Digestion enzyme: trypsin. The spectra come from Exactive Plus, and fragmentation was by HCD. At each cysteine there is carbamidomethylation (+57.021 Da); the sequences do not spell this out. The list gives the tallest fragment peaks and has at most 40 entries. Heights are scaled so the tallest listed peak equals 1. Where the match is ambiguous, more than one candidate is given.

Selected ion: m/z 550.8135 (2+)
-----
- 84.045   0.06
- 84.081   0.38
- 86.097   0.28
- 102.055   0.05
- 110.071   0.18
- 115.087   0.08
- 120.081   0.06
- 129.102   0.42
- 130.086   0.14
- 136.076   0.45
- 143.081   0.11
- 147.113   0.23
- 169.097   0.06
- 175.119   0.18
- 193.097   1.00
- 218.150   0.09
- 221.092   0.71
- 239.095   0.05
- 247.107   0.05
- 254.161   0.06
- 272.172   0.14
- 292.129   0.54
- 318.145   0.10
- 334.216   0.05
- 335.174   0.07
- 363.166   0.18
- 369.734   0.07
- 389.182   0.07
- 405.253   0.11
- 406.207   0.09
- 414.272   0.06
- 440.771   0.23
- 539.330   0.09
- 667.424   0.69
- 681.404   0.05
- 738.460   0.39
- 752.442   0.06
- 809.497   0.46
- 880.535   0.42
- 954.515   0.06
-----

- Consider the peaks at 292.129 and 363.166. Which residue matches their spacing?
  It works out to 71.037, which fits alanine (A) (residue mass 71.037).

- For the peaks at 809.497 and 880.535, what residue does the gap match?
  Measured gap 71.038 versus residue mass 71.037: a match to alanine (A).

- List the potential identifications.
  GYAAAPRPVAK, probability 99%

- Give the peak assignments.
  a2 (193.097), b2 (221.092), y6 (667.424), b3 (292.129), y8 (809.497), immonium Y (136.076), y9 (880.535), y1-H2O (129.102), y7 (738.460), immonium K-NH3 (84.081), y1 (147.113), y9++ (440.771), b4 (363.166), y1-NH3 (130.086), int. AA (143.081), y8++ (405.253), y2 (218.150), int. AA-CO (115.087), b7-H2O++ (335.174), y7++ (369.734), int. PR (254.161), b10 (954.515), int. AP (169.097), y4 (414.272), y6++ (334.216)

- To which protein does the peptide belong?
  Aminotransferase (Moth_1490, Q2RIE0), residues 246 to 256 (other genes whose proteins hold it: 1).

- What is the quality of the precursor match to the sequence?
  Calc. m/z 550.8142, error -1.3 ppm.

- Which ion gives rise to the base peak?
  The annotation at m/z 193.097 is a2, which stands for the first 2 residues (GY), charge 1+, minus CO.